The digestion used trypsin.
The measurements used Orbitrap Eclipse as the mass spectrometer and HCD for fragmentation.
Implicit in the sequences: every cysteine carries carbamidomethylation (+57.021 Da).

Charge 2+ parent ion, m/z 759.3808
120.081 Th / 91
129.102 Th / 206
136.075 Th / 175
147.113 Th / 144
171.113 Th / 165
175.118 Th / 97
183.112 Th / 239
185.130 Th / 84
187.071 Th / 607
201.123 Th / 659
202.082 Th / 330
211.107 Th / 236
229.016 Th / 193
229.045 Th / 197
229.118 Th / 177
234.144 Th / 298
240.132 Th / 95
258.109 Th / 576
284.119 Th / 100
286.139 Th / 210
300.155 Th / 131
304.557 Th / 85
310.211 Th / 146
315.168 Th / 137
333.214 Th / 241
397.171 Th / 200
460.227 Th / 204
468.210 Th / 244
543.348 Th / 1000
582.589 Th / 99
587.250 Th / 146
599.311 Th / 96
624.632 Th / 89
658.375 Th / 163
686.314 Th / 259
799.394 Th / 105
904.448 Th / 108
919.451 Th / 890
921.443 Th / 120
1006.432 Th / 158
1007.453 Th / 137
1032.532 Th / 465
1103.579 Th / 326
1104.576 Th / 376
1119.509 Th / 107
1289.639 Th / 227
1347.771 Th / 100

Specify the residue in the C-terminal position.
Lysine, K.

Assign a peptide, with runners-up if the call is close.
EVGEAICTDPLVSK
Confidence: confident

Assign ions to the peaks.
147.113 (y(1)+), 234.144 (y(2)+), 333.214 (y(3)+), 543.348 (y(5)+), 658.375 (y(6)+), 919.451 (y(8)+), 460.227 (y(8)++), 1032.532 (y(9)+), 1103.579 (y(10)+), 1289.639 (y(12)+), 229.118 (b(2)+), 286.139 (b(3)+), 129.102 (y(1)-H2O+), 211.107 (b(2)-H2O+), 397.171 (b(4)-H2O+), 468.210 (b(5)-H2O+), 201.123 (a(2)+), 185.130 (internal AI), 187.071 (internal GE), 258.109 (internal GEA), 310.211 (internal PLV), 1104.576 (y(10)+ M+1)